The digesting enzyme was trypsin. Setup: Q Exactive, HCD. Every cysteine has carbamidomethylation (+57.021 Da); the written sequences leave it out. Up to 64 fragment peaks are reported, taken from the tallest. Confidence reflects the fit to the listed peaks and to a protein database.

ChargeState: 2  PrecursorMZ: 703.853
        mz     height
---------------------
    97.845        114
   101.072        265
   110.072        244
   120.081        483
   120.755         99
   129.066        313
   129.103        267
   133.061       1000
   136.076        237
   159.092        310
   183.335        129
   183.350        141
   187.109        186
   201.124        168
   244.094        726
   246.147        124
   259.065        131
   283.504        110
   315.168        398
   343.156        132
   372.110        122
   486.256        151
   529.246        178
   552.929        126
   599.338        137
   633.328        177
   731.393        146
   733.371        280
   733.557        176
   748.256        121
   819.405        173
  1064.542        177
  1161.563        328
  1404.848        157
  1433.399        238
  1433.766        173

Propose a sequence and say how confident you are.
GADVWFKELDIN [99%]

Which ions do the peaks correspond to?
133.061 is y1, 246.147 is y2, 731.393 is y6, 1064.542 is y8, 129.066 is b2, 244.094 is b3, 343.156 is b4, 529.246 is b5, 1161.563 is b10, 101.072 is a2, 315.168 is a4, 486.256 is int(KELD), 120.081 is imm(F), 159.092 is imm(W)